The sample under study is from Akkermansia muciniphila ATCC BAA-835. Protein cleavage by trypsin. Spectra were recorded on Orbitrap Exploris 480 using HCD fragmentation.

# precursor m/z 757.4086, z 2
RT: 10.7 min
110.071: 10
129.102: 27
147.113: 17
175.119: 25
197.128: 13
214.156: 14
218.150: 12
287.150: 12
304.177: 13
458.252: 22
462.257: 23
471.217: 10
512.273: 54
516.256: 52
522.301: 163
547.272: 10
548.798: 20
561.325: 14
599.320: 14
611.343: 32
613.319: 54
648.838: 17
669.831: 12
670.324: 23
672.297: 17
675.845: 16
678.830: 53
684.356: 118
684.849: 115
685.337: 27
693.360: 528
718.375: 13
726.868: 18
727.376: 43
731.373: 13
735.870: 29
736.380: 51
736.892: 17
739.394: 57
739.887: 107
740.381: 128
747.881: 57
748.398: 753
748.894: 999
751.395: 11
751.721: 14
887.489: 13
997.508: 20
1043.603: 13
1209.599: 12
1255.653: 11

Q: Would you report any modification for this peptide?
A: Negative.

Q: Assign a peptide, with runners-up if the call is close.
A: QINDRLAREEAAK
Certainty: 99%

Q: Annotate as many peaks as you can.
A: y1-18 at 129.102, y1 at 147.113, a2 at 214.156, y2 at 218.150, b4 at 471.217, y9(2+) at 522.301, y5 at 547.272, b9(2+) at 548.798, b10(2+) at 613.319, b11(2+) at 648.838, b12-17(2+) at 675.845, b12(2+) at 684.356, prec-18(2+) at 748.398, prec-17(2+) at 748.894, y8 at 887.489, y9 at 1043.603, y11-17 at 1255.653

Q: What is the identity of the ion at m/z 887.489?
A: The signal at m/z 887.489 corresponds to y8, namely the last 8 residues (LAREEAAK), charge 1+.

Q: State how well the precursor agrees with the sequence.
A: Using the theoretical m/z of 757.4077, one obtains an error of +1.2 ppm.

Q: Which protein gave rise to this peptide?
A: Extracellular solute-binding protein family 5 (Amuc_1853, B2UN56), residues 46 to 58.